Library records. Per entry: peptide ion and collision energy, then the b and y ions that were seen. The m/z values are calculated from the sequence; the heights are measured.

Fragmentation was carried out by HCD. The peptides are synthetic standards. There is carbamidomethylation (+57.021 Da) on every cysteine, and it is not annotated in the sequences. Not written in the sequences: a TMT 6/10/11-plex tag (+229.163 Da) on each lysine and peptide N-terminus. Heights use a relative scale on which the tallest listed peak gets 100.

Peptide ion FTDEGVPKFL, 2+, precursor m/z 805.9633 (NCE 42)
279.170: 1 "y2"
377.239: 38 "b1"
478.286: 14 "b2"
593.313: 65 "b3"
636.428: 10 "y3"
666.882: 9 "b8++"
722.356: 27 "b4"
733.481: 100 "y4"
779.377: 69 "b5"
832.549: 2 "y5"
878.446: 29 "b6"
889.571: 4 "y6"
975.498: 1 "b7"
1018.613: 5 "y7"
1133.640: 2 "y8"
1234.688: 2 "y9"

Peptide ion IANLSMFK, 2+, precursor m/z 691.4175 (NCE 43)
343.254: 99 "b1"
376.276: 81 "y1"
414.291: 67 "b2"
523.344: 58 "y2"
528.334: 100 "b3"
641.418: 38 "b4"
654.385: 35 "y3"
728.450: 53 "b5"
741.417: 46 "y4"
854.501: 18 "y5"
859.491: 17 "b6"
968.544: 15 "y6"
1006.559: 6 "b7"
1039.581: 24 "y7"

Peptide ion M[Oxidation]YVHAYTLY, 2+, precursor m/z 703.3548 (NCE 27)
182.081: 3 "y1"
295.165: 9 "y2"
377.206: 2 "b1"
388.702: 98 "b4++"
396.213: 2 "y3"
424.220: 100 "b5++"
505.752: 52 "b6++"
540.269: 9 "b2"
556.276: 66 "b7++"
559.276: 3 "y4"
612.818: 17 "b8++"
639.337: 29 "b3"
767.372: 3 "y6"
776.396: 26 "b4"
847.433: 19 "b5"
1010.497: 9 "b6"
1111.544: 2 "b7"

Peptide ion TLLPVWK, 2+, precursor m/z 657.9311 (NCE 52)
331.218: 100 "b1"
376.276: 22 "y1"
444.302: 46 "b2"
557.386: 14 "b3"
562.355: 18 "y2"
654.439: 1 "b4"
661.423: 3 "y3"
758.476: 5 "y4"

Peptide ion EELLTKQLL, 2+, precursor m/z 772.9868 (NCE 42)
132.102: 2 "y1"
245.186: 1 "y2"
359.213: 55 "b1"
488.255: 100 "b2"
586.868: 31 "b6++"
601.339: 77 "b3"
650.897: 31 "b7++"
707.440: 7 "b8++"
714.424: 49 "b4"
730.502: 18 "y4"
815.471: 22 "b5"
831.550: 21 "y5"
944.634: 10 "y6"
1057.718: 6 "y7"
1186.761: 3 "y8"

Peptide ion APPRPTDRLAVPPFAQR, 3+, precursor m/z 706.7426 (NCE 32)
175.119: 83 "y1"
301.207: 50 "b1"
482.774: 67 "b7++"
560.825: 17 "b8++"
577.843: 100 "y10++"
702.420: 33 "b11++"
715.389: 50 "y6"
734.407: 17 "y13++"
909.510: 17 "y16++"
964.541: 33 "b7"
972.555: 33 "b16++"
998.578: 17 "y9"